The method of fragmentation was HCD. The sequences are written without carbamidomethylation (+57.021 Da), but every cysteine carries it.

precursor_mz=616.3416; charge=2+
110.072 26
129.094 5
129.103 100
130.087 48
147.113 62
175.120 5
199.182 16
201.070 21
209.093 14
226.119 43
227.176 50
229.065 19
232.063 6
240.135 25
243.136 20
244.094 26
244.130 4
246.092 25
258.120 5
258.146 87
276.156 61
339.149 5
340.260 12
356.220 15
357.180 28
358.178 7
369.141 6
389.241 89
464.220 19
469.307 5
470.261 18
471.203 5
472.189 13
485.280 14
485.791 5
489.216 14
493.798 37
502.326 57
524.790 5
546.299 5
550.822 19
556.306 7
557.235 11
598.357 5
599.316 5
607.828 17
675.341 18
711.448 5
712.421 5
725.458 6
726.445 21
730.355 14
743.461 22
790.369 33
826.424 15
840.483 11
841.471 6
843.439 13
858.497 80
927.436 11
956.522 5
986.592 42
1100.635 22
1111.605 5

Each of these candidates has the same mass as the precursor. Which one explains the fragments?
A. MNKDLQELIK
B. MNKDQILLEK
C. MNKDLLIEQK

B, namely MNKDQILLEK. How many b and y ions does each candidate match? 11 for A, 15 for B and 9 for C.

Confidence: confident
Assigned peaks: y1-H2O at 129.10 | y3 at 389.24 | y2-H2O at 258.15 | y7 at 858.50 | y1 at 147.11 | y2 at 276.16 | y4 at 502.33 | int(IL) at 227.18 | y1-NH3 at 130.09 | y8 at 986.59 | y8 2+ at 493.80 | int(DQI) at 357.18 | int(DQ) at 244.09 | b2 at 246.09 | y9 at 1100.64 | y6 at 743.46 | y6-NH3 at 726.45 | int(LE) at 243.14 | y9 2+ at 550.82 | b2-NH3 at 229.07 | int(DQIL) at 470.26 | precursor-NH3 2+ at 607.83 | int(IL-CO) at 199.18 | int(LLE) at 356.22 | b7-NH3 at 826.42 | y8-NH3 2+ at 485.28 | b4 at 489.22 | b6 at 730.36 | b4-NH3 at 472.19 | b7 at 843.44 | int(ILL) at 340.26 | y7-H2O at 840.48 | y6-H2O at 725.46 | y7-NH3 at 841.47 | b8 at 956.52 | int(ILLE) at 469.31 | b4-H2O at 471.20 | int(KD) at 244.13